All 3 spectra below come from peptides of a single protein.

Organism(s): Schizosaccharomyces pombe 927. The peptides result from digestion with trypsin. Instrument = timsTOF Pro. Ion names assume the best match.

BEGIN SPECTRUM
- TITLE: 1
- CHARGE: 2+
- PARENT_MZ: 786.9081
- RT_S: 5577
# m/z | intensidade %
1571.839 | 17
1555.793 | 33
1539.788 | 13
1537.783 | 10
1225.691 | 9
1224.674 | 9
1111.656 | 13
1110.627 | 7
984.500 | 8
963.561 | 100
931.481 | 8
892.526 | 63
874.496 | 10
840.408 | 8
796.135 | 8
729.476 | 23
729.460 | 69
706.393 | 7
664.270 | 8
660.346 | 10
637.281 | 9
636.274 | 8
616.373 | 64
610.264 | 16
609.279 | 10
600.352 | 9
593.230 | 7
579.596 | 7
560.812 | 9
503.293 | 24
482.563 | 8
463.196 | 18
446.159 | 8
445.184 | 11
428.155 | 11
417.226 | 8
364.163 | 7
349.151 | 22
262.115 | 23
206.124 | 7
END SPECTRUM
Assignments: 503.293 y(4)+; 616.373 y(5)+; 729.460 y(6)+; 892.526 y(7)+; 963.561 y(8)+; 1110.627 y(9)+; 1224.674 y(10)+; 262.115 b(2)+; 349.151 b(3)+; 463.196 b(4)+; 610.264 b(5)+; 445.184 b(4)-H2O+; 446.159 b(4)-NH3+; 593.230 b(5)-NH3+; 664.270 b(6)-NH3+
ID: FNSNFAYLLNTIR
ID confidence: 0.99

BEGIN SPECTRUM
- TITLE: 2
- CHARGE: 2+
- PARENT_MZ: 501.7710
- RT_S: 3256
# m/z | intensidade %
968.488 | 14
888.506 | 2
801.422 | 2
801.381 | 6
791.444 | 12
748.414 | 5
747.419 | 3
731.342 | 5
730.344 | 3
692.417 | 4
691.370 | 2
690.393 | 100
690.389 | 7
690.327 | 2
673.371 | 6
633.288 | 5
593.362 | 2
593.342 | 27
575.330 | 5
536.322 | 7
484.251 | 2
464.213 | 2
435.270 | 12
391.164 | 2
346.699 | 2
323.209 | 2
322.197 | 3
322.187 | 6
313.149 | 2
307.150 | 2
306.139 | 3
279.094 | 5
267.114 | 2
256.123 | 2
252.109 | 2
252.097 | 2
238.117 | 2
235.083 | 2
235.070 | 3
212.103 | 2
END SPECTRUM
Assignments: 322.187 y(2)+; 435.270 y(3)+; 536.322 y(4)+; 593.342 y(5)+; 690.393 y(6)+; 791.444 y(7)+; 212.103 b(2)+; 313.149 b(3)+; 575.330 y(5)-H2O+; 673.371 y(6)-NH3+
ID: NPTPGTLFR
ID confidence: 0.99

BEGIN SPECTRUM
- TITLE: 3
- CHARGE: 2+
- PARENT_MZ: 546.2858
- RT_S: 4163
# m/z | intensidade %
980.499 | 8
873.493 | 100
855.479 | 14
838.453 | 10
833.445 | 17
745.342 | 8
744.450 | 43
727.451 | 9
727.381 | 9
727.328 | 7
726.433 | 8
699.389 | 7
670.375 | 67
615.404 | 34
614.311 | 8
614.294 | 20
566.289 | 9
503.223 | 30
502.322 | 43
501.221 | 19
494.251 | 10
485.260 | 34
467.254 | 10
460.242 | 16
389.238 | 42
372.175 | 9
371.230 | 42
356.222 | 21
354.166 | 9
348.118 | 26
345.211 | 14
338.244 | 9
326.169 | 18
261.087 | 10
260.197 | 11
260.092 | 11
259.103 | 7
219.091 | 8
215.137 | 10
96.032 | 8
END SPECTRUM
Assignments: 260.197 y(2)+; 389.238 y(3)+; 502.322 y(4)+; 615.404 y(5)+; 744.450 y(6)+; 873.493 y(7)+; 348.118 b(3)+; 371.230 y(3)-H2O+; 726.433 y(6)-H2O+; 855.479 y(7)-H2O+; 494.251 y(8)-NH3++; 354.166 internal EEI-H2O; 372.175 internal EEI; 485.260 internal EEII
ID: SMEEIIELK
ID confidence: 0.99

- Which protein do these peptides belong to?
  [Pyruvate dehydrogenase (acetyl-transferring)] kinase, mitochondrial (pkp1, Q9P6P9).

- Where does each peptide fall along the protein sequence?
  NPTPGTLFR (34-42), SMEEIIELK (85-93), FNSNFAYLLNTIR (163-175).

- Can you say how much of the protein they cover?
  Coverage by residue: 31 of 425 (7%).